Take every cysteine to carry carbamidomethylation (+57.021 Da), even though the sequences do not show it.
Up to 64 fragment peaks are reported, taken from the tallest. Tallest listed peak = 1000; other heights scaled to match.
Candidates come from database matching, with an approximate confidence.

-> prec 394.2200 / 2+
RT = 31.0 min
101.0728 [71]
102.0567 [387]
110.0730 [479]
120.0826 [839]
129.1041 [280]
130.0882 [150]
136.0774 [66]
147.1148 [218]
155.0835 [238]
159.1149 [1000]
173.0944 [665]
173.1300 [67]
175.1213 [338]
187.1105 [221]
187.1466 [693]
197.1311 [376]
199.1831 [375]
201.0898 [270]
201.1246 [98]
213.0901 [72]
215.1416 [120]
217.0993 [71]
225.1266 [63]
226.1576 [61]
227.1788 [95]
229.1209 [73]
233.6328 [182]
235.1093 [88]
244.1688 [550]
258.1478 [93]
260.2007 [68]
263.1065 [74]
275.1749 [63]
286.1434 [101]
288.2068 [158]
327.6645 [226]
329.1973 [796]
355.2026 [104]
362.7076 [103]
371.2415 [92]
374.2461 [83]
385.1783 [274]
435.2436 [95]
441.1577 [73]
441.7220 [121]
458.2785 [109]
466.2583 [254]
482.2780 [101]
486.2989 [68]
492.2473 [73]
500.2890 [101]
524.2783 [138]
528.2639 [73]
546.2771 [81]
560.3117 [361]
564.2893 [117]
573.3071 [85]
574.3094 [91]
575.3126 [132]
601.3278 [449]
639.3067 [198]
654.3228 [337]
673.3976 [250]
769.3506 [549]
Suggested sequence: SVDIEPK, probability 98%
Molecular formula: C34H58N8O13; Neutral mass: 786.425 Da; Order not fixed by the main ion series: S1-V2, I4-E5
Interpreted peaks: 102.0567 (Imm-E), 129.1041 (y1-H2O), 130.0882 (y1-NH3), 147.1148 (y1), 159.1149 (a2), 187.1105 (b2), 226.1576 (y2-H2O), 244.1688 (y2), 355.2026 (y3-H2O), 486.2989 (y4), 601.3278 (y5)
Probable co-eluting peptide: AETLDGMHPGR (3+), giving 175.1213 (y1), 201.0898 (b2), 329.1973 (y3), 466.2583 (y4), 654.3228 (y6), 769.3506 (y7)

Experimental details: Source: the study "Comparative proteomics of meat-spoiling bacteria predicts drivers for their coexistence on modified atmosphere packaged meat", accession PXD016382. Sample conditions: material: bacterial cells; medium: meat simulation medium; time: exponential growth phase. Enzyme used for proteolysis: trypsin. Instrument: Q Exactive HF-X, HCD.